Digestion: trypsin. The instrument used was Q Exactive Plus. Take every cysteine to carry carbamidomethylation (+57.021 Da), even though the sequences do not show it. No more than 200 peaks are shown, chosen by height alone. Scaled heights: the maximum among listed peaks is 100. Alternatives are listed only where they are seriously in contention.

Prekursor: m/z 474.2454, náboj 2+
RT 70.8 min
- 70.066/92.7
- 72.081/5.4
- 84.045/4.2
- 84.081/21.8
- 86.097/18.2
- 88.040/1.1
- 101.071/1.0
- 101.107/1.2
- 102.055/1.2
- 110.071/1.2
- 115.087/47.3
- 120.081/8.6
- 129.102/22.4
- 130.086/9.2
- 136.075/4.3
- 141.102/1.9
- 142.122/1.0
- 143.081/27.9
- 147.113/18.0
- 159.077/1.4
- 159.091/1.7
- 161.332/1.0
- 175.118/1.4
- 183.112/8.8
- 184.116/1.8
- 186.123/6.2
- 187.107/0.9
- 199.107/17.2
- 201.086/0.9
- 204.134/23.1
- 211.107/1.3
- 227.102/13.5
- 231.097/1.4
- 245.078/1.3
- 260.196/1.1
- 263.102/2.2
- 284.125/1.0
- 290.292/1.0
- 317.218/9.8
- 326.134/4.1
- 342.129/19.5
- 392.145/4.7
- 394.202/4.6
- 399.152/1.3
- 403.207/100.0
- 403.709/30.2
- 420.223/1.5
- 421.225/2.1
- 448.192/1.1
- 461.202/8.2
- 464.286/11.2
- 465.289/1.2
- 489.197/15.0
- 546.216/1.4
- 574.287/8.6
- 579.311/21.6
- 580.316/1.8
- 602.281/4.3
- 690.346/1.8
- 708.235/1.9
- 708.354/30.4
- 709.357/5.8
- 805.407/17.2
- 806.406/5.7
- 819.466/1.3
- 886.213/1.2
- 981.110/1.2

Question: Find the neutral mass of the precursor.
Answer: Using (m/z − 1.00728) × 2, the mass is 946.476 Da.

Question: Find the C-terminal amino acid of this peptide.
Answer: Lysine [K].

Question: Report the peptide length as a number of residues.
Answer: Its length is 9 residues.

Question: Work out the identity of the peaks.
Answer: y1 +K (147.113), y2 +G (204.134), y3 +L (317.218), y4 +F (464.286), y5 +D (579.311), y6 +E (708.354), y7 +P (805.407), y7++ (403.207), b2 +AA (143.081), y1-H2O (129.102), y1-NH3 (130.086), y2-H2O (186.123), y2-NH3 (187.107), y6-H2O (690.346), y7-H2O++ (394.202), a2 (115.087), internal-PE-CO (199.107), internal-PE (227.102), internal-ED (245.078), internal-DF (263.102), internal-PED (342.129), internal-EDF (392.145), internal-PEDF (489.197), internal-PEDFL (602.281), P immonium (70.066), E-H2O immonium (84.045), K-NH3 immonium (84.081), L/I immonium (86.097), D immonium (88.040), K immonium (101.107), E immonium (102.055), F immonium (120.081), y7++ 13C (403.709), y4 13C (465.289), y5 13C (580.316), y6 13C (709.357), y7 13C (806.406)

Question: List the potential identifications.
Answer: AAPEDFLGK
Match confidence: 99%

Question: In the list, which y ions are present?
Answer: y1, y2, y3, y4, y5, y6 and y7.

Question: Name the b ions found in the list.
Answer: b2.

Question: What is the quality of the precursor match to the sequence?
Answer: By calculation the m/z is 474.2453, which means an error of +0.3 ppm.